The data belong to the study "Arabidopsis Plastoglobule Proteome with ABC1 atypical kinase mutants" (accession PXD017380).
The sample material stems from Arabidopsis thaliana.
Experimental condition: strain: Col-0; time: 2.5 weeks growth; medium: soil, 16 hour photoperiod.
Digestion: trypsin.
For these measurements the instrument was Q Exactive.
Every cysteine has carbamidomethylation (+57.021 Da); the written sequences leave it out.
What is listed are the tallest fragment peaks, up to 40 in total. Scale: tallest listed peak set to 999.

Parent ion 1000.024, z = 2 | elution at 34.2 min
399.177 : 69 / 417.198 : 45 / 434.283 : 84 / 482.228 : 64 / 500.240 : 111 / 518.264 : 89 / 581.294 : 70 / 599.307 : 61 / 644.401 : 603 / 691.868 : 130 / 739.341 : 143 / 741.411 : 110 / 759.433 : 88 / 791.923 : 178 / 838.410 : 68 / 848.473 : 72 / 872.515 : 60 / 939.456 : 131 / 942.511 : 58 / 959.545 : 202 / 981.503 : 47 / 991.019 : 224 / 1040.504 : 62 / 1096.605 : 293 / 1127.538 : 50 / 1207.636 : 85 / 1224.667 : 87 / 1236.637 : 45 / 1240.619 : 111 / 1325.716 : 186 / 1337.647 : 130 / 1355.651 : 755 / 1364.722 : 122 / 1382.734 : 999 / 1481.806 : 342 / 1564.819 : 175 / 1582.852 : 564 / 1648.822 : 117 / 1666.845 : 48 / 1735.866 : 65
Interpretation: DSTITVGTQHSLDPLTSVK [99%]
PTMs: none
Chemical formula: C85H143N23O32
Intensity explained: 86%
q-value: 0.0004
Measured neutral mass: 1998.033 Da
What each peak is:
417.20,b4+
500.24,b5-H2O+
599.31,b6-H2O+
644.40,y6+
691.87,y13++
741.41,y14++
759.43,y7+
791.92,y15++
848.47,y16++
872.52,y8+
942.51,y18++
959.55,y9+
991.02,precursor-H2O++
1040.50,b10+
1096.61,y10+
1127.54,b11+
1207.64,y11-NH3+
1224.67,y11+
1240.62,b12+
1325.72,y12+
1337.65,b13-H2O+
1355.65,b13+
1364.72,y13-H2O+
1382.73,y13+
1481.81,y14+
1582.85,y15+
1648.82,b16-H2O+
1666.85,b16+
1735.87,b17-H2O+